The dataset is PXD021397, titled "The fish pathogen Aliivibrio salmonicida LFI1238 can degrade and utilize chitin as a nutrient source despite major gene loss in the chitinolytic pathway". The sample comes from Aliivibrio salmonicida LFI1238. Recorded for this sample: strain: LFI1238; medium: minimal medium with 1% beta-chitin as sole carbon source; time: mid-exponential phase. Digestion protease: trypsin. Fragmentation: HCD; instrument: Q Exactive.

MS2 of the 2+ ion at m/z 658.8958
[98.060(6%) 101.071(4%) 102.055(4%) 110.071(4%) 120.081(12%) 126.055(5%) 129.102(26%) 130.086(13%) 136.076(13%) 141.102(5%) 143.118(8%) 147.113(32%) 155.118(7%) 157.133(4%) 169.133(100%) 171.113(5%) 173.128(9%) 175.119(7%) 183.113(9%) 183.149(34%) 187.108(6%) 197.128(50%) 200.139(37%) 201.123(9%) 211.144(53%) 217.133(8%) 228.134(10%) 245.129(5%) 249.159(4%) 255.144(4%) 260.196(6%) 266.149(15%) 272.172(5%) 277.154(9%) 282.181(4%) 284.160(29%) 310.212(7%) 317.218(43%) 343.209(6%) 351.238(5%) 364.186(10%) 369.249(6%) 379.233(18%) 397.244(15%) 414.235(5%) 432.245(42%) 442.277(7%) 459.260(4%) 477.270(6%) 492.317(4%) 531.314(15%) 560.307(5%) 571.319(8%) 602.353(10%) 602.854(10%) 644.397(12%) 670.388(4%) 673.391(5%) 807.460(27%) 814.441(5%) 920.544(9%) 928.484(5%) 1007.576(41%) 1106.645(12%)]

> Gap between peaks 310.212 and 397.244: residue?
Gap of 87.032 observed, consistent with residue mass 87.032 for serine (S).

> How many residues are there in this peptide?
Residue count: 12.

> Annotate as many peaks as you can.
129.102 [y(1)-H2O+], 130.086 [y(1)-NH3+], 136.076 [immonium Y], 143.118 [GI-CO internal], 147.113 [y(1)+], 169.133 [PV-CO internal], 171.113 [GI internal], 173.128 [SI-CO internal], 183.113 [SI-H2O internal], 183.149 [a(2)+], 187.108 [VS internal], 197.128 [PV internal], 201.123 [SI internal], 211.144 [b(2)+], 249.159 [IY-CO internal], 260.196 [y(2)+], 266.149 [PVS-H2O internal], 277.154 [IY internal], 284.160 [PVS internal], 310.212 [b(3)+], 317.218 [y(3)+], 364.186 [SIY internal], 369.249 [a(4)+], 379.233 [b(4)-H2O+], 397.244 [b(4)+], 414.235 [y(4)-H2O+], 432.245 [y(4)+], 477.270 [SIYL internal], 492.317 [b(5)-H2O+], 531.314 [y(5)+], 560.307 [PVSIY internal], 602.353 [y(11)++], 602.854 [y(11)++ 13C], 644.397 [y(6)+], 673.391 [b(6)+], 807.460 [y(7)+], 920.544 [y(8)+], 1007.576 [y(9)+], 1106.645 [y(10)+]

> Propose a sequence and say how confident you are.
IPVSIYLVN(+0.98)GIK
P(correct): 0.99